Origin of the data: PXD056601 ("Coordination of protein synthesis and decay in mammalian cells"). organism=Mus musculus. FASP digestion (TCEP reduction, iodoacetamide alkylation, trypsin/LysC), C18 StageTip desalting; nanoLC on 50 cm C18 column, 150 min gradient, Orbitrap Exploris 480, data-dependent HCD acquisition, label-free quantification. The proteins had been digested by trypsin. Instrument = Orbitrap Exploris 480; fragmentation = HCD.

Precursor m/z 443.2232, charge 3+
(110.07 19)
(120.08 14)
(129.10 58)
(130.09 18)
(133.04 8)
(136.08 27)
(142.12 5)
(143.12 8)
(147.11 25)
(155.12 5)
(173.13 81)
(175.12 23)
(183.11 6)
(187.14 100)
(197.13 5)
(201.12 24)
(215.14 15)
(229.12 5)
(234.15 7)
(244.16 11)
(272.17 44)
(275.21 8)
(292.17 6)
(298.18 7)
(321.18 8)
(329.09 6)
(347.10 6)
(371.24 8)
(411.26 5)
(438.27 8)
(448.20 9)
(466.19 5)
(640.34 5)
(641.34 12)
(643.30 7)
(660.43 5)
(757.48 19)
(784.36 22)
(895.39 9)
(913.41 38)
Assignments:
* 147.11 = y1 +K
* 275.21 = y2 +K
* 438.27 = y3 +Y
* 784.36 = y6 +GC[Carbamidomethyl]E
* 913.41 = y7 +E
* 215.14 = b2 +TL
* 129.10 = y1-18
* 130.09 = y1-17
* 895.39 = y7-18
* 448.20 = y7-18^2
* 197.13 = b2-18
* 298.18 = b3-18
* 187.14 = a2
* 173.13 = TV-28 internal
* 183.11 = TV-18 internal
* 201.12 = TV internal
* 229.12 = VE internal
* 292.17 = YK internal
* 329.09 = EGC[Carbamidomethyl]-18 internal
* 347.10 = EGC[Carbamidomethyl] internal
* 133.04 = Imm-C(cam)
* 136.08 = Imm-Y
Proposed peptide: TLTVEGC[Carbamidomethyl]EYKK, very strong, 99%
Share of listed intensity explained: 70% | Backbone bonds with an ion: 6 of 10 | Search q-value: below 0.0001 | Protein: Proteasome activator complex subunit 4 (Psme4, Q5SSW2) | Location: 952-962 | Protein's organism: Mus musculus | Residues the ladder does not order: T1-L2, T3-V4, G6-E8